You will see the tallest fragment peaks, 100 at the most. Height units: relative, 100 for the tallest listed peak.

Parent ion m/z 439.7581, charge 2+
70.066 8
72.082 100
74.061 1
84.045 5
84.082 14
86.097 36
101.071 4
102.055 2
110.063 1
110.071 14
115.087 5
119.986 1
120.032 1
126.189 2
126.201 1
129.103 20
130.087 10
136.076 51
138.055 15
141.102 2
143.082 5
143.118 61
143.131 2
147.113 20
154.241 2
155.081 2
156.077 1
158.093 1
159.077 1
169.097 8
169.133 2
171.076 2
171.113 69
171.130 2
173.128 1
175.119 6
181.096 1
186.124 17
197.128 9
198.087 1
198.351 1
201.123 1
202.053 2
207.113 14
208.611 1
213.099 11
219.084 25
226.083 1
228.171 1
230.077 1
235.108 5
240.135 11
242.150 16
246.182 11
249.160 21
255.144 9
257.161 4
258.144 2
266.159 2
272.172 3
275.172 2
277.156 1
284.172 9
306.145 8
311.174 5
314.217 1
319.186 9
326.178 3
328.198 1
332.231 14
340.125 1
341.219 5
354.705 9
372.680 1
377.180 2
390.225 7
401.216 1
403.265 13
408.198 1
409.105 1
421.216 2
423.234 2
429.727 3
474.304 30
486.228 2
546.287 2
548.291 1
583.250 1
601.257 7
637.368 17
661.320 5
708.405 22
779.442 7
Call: VAAYAAK[Carbamidomethyl]K (prob. 0.90)
Modifications: carbamidomethylation on K7
Elemental formula: C40H67N11O11
Error: -0.6 ppm
Explained intensity: 63%
Bond coverage: 7 of 7
Species: Drosophila melanogaster
Neutral mass: 877.502 Da
Order not fixed by the main ion series: none
What each peak is:
- immonium V, 72.082
- immonium K-NH3, 84.082
- internal AA-CO, 115.087
- y1-H2O, 129.103
- y1-NH3, 130.087
- immonium Y, 136.076
- internal AA, 143.082
- a2, 143.118
- y1, 147.113
- b2, 171.113
- internal AY-CO, 207.113
- internal AY, 235.108
- b3, 242.150
- internal AK[Carbamidomethyl], 257.161
- internal AAY, 306.145
- y2-H2O, 314.217
- y5++, 319.186
- internal AAK[Carbamidomethyl], 328.198
- y2, 332.231
- y6++, 354.705
- internal AAYA, 377.180
- y7++, 390.225
- y3, 403.265
- y4, 474.304
- y5, 637.368
- y6, 708.405
- y7, 779.442

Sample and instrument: The sample comes from Drosophila melanogaster. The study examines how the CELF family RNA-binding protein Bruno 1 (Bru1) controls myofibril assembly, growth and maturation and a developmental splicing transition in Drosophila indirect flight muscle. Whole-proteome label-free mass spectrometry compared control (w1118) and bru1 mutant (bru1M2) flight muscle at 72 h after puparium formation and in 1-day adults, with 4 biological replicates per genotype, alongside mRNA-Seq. Sample details: material: flight muscle. The proteins had been digested by trypsin. Peptides were fragmented with HCD and the spectra were recorded on Q Exactive HF.